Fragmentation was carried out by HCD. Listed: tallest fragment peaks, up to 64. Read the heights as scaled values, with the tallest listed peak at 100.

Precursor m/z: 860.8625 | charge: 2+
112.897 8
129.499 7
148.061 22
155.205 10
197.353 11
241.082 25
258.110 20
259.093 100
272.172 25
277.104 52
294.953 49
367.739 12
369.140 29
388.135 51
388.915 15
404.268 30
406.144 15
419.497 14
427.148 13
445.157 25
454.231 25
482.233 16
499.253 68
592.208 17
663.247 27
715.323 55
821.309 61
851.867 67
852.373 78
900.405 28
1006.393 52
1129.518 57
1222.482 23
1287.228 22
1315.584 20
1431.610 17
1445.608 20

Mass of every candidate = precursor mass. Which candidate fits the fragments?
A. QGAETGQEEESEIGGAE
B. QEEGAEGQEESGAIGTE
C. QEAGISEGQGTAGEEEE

Which one? C, QEAGISEGQGTAGEEEE. The b and y ion matches total 2 for A, 2 for B and 14 for C.

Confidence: 99%
Assigned peaks:
- 259.093: y2-H2O
- 852.373: precursor-H2O++ isotope
- 499.253: b5
- 851.867: precursor-H2O++
- 821.309: y8
- 1129.518: b12
- 715.323: b7
- 1006.393: y10
- 277.104: y2
- 388.135: y3-H2O
- 369.140: b4-NH3
- 900.405: b9
- 663.247: y6
- 241.082: b2-NH3
- 445.157: int(GEEE)
- 1222.482: y12
- 148.061: y1
- 1315.584: b14
- 1445.608: y15-H2O
- 258.110: b2
- 592.208: y5
- 482.233: b5-NH3
- 406.144: y3